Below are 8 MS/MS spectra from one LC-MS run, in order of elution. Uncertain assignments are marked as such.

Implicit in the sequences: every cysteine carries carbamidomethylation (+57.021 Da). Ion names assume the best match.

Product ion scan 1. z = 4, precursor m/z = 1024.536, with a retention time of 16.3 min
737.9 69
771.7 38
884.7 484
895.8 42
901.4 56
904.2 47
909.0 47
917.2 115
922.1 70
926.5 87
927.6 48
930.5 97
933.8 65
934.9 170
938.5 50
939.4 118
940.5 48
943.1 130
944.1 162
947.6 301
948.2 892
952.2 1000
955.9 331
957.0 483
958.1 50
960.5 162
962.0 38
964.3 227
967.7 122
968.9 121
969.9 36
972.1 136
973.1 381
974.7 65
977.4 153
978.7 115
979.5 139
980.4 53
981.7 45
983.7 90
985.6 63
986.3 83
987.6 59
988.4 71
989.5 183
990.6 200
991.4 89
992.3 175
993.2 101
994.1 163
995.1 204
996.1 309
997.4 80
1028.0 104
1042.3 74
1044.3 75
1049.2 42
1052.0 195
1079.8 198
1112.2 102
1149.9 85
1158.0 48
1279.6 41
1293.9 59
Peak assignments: nothing assigned
Top hit: unknown

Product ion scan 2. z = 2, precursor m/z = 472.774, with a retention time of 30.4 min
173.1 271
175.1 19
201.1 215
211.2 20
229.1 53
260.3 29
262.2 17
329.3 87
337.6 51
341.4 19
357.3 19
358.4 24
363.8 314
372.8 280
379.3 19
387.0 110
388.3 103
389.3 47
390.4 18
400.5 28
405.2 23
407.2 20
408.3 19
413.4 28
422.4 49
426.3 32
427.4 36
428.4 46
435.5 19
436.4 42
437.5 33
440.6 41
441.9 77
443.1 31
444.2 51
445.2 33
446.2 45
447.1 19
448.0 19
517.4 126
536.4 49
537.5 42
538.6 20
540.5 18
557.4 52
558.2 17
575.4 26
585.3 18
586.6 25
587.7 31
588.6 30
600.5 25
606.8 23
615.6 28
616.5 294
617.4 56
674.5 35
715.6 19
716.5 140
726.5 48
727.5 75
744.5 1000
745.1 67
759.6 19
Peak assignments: y2 +LK 260.3; y4 +GA 388.3; y5 +E 517.4; y6 +V 616.5; y7 +Q 744.5; y7 2+ 372.8; y8 2+ +V 422.4; b2 +TV 201.1; b3 +Q 329.3; b4 +V 428.4; b5 +E 557.4; y7-H2O 726.5; y7-NH3 727.5; y7-H2O 2+ 363.8; a2 173.1; y6 13C 617.4
Top hit: TVQVEGALK (90%)
Formula: C41H73N11O14

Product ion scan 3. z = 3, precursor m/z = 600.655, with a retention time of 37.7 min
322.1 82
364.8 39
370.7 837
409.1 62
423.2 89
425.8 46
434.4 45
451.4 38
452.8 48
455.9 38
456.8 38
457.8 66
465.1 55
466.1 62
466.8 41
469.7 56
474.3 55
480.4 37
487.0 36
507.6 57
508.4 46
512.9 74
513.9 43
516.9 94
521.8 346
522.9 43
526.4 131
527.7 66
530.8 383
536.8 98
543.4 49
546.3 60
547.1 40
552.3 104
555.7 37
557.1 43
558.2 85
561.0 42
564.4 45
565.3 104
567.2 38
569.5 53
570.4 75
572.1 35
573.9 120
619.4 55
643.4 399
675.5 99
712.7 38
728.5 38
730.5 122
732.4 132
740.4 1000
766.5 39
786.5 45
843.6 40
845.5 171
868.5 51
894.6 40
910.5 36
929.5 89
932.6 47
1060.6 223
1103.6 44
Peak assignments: y6 546.3; y7 +P 643.4; y8 +P 740.4; y8 2+ 370.7; y9 +Q 868.5; y16 2+ 766.5; y18 2+ +GP 843.6; b9 732.4; b10 +L 845.5; b10 2+ 423.2; b11 +S 932.6; b11 2+ 466.8; b12 +Q 1060.6; b12 2+ 530.8; b5-H2O 322.1; b12-H2O 2+ 521.8
Top hit: GGGPAHAAILSQPPGSVAGR (98%)
Formula: C77H126N26O24

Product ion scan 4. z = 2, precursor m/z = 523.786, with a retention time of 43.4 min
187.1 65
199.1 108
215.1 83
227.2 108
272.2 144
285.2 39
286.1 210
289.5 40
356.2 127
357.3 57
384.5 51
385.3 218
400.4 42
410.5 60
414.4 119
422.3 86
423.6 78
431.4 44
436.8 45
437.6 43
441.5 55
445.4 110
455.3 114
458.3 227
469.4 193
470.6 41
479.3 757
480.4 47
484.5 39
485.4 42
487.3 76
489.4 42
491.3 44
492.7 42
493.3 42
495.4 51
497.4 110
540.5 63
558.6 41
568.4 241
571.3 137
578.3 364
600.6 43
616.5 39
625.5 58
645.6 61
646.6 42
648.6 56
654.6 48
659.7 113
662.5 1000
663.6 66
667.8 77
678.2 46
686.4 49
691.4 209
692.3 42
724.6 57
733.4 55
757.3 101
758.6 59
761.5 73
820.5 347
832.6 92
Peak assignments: y3 +CSR 422.3; y4 +G 479.3; y5 +V 578.3; y6 +L 691.4; y7 +E 820.5; b2 +LI 227.2; b3 +E 356.2; b4 +L 469.4; b5 +V 568.4; b6 +G 625.5; y8-H2O 2+ 458.3; a2 199.1; y4 13C 480.4; y6 13C 692.3
Top hit: LIELVGCSR (75%); another sequence or form (25%)

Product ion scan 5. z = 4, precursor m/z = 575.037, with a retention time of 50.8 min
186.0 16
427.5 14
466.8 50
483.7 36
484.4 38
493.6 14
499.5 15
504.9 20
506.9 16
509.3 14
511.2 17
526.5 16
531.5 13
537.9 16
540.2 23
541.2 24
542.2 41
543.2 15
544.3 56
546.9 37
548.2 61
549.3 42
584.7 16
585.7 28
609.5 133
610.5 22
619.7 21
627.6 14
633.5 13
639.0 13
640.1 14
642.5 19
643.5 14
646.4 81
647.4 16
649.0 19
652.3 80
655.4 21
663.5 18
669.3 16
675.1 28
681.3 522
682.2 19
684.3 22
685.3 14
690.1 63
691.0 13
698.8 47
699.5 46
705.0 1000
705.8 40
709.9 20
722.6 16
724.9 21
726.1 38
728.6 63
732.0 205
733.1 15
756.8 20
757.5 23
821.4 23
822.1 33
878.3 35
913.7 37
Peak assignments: y12 2+ 699.5; y13 2+ +D 756.8; y14 2+ +E 821.4; y16 2+ +AL 913.7; y16 3+ 609.5; y17 3+ +Q 652.3; y18 3+ +S 681.3; y19 3+ +A 705.0; y17-H2O 3+ or y17-NH3 3+ 646.4
Top hit: NAASQALEDTKSDIGWGHQIR (98%)
Formula: C97H153N31O34

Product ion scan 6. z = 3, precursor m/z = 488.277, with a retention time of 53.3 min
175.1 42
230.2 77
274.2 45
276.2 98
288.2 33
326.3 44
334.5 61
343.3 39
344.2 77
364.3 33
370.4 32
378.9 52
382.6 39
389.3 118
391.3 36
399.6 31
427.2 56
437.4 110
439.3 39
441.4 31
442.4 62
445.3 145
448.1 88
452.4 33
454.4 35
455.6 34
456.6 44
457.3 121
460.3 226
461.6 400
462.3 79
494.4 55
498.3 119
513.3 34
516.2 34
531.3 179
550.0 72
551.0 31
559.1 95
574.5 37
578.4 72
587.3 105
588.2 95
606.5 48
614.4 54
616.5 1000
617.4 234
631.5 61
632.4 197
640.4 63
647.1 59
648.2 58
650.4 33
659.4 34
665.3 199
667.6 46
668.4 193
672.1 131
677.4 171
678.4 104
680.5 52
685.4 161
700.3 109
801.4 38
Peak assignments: nothing assigned
Top hit: unidentified

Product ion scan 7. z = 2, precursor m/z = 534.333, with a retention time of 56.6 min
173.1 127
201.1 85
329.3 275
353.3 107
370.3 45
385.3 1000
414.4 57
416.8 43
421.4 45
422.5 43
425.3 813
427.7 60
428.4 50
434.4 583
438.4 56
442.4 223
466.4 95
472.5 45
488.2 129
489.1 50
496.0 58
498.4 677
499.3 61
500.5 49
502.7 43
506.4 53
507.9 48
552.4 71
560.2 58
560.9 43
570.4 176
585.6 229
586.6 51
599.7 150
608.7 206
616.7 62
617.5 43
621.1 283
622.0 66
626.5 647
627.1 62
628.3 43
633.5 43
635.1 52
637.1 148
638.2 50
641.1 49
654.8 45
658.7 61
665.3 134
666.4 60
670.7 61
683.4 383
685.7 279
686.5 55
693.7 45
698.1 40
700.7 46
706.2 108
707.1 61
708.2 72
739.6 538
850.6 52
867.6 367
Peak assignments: y3 +PLR 385.3; y4 +I 498.4; y5 +Q 626.5; y6 +L 739.6; y6 2+ 370.3; y7 +Q 867.6; y7 2+ 434.4; b2 +SI 201.1; b3 +Q 329.3; b4 +L 442.4; b5 +Q 570.4; b6 +I 683.4; y7-NH3 850.6; b4-NH3 425.3; b5-H2O 552.4; a2 173.1; a4 414.4; y4 13C 499.3
Top hit: SIQLQIPLR (90%)
Formula: C48H86N14O13

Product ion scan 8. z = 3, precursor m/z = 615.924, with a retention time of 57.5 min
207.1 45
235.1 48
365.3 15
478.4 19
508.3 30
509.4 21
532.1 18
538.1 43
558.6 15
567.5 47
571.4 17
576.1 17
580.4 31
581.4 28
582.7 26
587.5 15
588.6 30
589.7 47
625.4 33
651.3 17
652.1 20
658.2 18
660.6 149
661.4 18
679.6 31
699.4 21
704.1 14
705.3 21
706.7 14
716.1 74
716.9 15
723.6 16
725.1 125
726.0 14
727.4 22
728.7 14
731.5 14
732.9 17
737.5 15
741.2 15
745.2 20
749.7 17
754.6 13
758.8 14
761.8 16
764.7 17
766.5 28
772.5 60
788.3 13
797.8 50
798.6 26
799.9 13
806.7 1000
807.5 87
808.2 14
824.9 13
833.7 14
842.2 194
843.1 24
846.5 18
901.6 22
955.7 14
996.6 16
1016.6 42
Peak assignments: y3 +WFR 508.3; y5 +GN 679.6; y6 +S 766.5; y9 2+ +HDD 567.5; y10 2+ +W 660.6; y11 2+ +E 725.1; y12 2+ +Y 806.7; y12 3+ 538.1; y13 2+ +A 842.2; b2 +YA 235.1; a2 207.1
Top hit: YAYEWHDDSGNWFR (95%)
Formula: C86H104N22O25

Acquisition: enzyme=trypsin. Fragment m/z values are accurate only to about 0.5.